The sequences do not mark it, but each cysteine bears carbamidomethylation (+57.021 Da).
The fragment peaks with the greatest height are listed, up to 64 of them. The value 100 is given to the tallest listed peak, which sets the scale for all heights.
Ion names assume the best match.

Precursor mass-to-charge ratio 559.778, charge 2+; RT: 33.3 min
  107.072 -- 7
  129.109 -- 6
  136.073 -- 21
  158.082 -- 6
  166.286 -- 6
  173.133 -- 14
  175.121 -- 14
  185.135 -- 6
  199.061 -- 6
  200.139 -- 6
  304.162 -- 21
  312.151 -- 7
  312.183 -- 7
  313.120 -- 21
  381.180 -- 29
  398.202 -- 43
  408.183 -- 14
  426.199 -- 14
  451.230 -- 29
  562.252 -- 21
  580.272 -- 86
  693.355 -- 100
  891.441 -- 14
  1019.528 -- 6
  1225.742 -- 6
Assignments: 175.121 y1 +R; 304.162 y2 +E; 451.230 y3 +F; 580.272 y4 +E; 693.355 y5 +L; 313.120 b3 +(pyro)-QNS; 426.199 b4 +L; 562.252 y4-H2O; 408.183 b4-H2O; 398.202 a4
Leading candidate: (pyro)-QNSLLEFER
Est. probability: 99%
Modifications: cyclisation to pyroglutamate on the N-terminus | Theoretical neutral mass: 1117.5404 Da | Explained intensity: 71% | Bonds covered: 6 of 8 | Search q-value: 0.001 | Protein's organism: Cicer arietinum | Neutral mass: 1117.541 Da

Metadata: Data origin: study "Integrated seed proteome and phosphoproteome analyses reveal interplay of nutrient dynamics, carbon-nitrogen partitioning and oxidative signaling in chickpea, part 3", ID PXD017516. The sample originates from Cicer arietinum. Cleaved with trypsin. Instrument = TripleTOF 6600.